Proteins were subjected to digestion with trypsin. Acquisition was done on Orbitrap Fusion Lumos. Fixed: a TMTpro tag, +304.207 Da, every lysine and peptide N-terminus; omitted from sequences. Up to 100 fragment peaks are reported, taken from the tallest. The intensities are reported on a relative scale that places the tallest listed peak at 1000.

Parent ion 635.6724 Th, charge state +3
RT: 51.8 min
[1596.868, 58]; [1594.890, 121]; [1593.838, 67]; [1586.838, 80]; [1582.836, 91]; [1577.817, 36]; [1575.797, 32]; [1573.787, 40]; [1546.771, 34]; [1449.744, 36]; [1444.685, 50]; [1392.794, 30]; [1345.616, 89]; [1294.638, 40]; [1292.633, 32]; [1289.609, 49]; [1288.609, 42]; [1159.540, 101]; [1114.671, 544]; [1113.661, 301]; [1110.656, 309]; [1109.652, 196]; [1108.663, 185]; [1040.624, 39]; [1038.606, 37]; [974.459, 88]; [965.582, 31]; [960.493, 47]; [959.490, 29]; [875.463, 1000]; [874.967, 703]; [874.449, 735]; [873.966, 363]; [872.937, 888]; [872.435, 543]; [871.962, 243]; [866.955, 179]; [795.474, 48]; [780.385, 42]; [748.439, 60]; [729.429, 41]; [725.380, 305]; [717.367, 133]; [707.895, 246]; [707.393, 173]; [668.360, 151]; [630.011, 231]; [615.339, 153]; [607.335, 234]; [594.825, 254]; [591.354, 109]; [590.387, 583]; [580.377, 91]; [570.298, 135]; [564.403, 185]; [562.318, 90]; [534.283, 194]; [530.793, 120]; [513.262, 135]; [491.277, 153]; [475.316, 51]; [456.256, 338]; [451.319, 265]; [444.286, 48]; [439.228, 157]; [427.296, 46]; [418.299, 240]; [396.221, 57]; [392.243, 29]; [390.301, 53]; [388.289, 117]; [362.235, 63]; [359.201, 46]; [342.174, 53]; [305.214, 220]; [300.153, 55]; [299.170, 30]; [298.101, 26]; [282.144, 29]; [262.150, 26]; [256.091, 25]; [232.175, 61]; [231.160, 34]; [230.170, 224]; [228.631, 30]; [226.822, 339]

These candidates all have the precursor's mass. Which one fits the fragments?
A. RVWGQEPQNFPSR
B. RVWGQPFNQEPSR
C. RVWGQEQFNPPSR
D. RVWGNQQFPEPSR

C fits best.

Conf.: 99%
Peak labels: y4 at 456.26; b9(2+) at 725.38; b7(2+) at 594.83; cleaved tag at 305.21; y4-NH3 at 439.23; b8(2+) at 668.36; y5 at 570.30; y6 at 717.37; b6(2+) at 530.79; y10 at 1159.54; y11 at 1345.62; y8 at 974.46; y3-NH3 at 342.17; y12 at 1444.69; y3 at 359.20; b3-NH3 at 729.43; b9 at 1449.74; b1(2+) at 231.16; b10 at 1546.77; y4(2+) at 228.63; y2 at 262.15